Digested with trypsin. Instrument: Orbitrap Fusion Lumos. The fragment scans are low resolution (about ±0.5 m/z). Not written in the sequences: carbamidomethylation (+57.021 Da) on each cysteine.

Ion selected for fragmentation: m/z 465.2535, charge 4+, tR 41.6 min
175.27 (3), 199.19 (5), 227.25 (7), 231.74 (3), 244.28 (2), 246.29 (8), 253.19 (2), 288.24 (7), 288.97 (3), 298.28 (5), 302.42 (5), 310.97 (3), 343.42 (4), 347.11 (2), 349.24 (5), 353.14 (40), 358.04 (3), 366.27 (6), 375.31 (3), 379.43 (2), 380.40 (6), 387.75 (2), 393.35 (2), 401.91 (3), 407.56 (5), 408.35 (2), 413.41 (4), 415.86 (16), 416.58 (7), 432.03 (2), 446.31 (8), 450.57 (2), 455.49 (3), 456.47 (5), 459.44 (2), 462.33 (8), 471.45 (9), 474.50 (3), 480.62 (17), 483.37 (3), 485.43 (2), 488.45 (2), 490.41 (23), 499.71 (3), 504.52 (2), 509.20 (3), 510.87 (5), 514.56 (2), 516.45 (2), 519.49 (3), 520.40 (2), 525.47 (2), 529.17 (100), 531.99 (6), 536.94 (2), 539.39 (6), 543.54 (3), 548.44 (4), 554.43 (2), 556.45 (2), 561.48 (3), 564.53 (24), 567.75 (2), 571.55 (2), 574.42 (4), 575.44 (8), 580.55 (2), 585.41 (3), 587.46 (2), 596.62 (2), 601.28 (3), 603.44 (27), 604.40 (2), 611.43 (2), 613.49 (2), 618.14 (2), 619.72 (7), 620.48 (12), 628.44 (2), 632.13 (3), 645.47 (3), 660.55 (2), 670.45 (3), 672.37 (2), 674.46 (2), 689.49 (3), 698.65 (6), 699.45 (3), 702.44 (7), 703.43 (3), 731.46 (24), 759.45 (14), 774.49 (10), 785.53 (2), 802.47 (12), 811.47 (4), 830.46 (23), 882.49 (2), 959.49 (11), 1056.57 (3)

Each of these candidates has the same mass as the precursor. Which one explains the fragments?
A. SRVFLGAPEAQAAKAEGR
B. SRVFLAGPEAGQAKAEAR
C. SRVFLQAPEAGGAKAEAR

C, sequence SRVFLQAPEAGGAKAEAR. The b and y ion matches total 21 for A, 24 for B and 33 for C.

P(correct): 0.99
Assigned peaks: 246.29 -> y2, 375.31 -> y3, 446.31 -> y4, 574.42 -> y5, 645.47 -> y6, 702.44 -> y7, 759.45 -> y8, 830.46 -> y9, 415.86 -> y9(2+), 959.49 -> y10, 480.62 -> y10(2+), 1056.57 -> y11, 529.17 -> y11(2+), 353.14 -> y11(3+), 564.53 -> y12(2+), 490.41 -> b4, 603.44 -> b5, 731.46 -> b6, 802.47 -> b7, 471.45 -> y10-H2O(2+), 774.49 -> a7, 604.40 -> b5 isotope